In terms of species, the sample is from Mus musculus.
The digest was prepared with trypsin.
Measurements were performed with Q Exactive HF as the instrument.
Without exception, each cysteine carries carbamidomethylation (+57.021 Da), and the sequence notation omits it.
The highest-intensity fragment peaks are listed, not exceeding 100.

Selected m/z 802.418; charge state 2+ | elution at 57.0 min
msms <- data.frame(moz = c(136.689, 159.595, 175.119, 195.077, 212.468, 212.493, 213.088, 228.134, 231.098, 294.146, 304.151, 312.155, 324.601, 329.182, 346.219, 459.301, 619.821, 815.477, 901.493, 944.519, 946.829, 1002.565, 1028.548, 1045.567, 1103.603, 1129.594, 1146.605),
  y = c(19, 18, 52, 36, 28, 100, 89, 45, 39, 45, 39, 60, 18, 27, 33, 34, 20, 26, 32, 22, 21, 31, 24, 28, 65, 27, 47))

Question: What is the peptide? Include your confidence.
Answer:
#1 ETVQTTEDQILK[+43.0058]R (0.90)

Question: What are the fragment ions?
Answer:
175.119	y1
213.088	b2-H2O
228.134	VQ internal
231.098	b2
312.155	b3-H2O
329.182	TVQ internal
346.219	y2
459.301	y3
815.477	y6
944.519	y7
1028.548	y8-NH3
1045.567	y8
1129.594	y9-NH3
1146.605	y9